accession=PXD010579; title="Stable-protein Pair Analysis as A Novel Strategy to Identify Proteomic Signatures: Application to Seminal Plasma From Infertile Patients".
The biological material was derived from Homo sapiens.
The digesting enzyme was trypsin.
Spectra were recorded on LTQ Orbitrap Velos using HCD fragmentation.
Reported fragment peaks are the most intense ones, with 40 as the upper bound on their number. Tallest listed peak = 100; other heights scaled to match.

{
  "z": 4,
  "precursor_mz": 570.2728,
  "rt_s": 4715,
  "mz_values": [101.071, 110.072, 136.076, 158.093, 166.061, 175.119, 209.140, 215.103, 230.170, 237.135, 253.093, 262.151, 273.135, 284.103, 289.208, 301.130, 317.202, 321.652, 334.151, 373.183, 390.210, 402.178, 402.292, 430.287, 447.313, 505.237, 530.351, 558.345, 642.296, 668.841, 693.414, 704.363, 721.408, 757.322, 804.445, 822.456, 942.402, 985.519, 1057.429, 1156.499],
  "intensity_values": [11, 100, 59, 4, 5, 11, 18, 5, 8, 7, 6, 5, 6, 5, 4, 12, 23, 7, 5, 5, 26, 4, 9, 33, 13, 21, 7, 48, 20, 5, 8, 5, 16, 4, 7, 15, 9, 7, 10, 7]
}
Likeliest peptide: (+229.16)-SIQYTYHVDANDHDQSR
Probability: 0.99
Close rivals: none
Molecular formula: C94[13C]4H145N28[15N]O34
Precursor mass error: +0.3 ppm
Bond coverage: 16 of 16
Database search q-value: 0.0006
Protein's organism: Homo sapiens
Order not shown by the fragments: none
Fragment ions:
101.071 Q immonium
110.072 H immonium
136.076 Y immonium
158.093 y1-NH3
175.119 y1
209.140 HV-CO internal
215.103 VD internal
230.170 cleaved tag
237.135 HV internal
253.093 DH internal
262.151 y2
273.135 YH-CO internal
289.208 a1
301.130 YH internal
317.202 b1
321.652 y5 2+
373.183 y3-NH3
390.210 y3
402.178 TYH internal
402.292 a2
430.287 b2
505.237 y4
530.351 a3
558.345 b3
642.296 y5
668.841 b9 2+
693.414 a4
704.363 b10 2+
721.408 b4
757.322 y6
804.445 b5-H2O
822.456 b5
942.402 y8
985.519 b6
1057.429 y9
1156.499 y10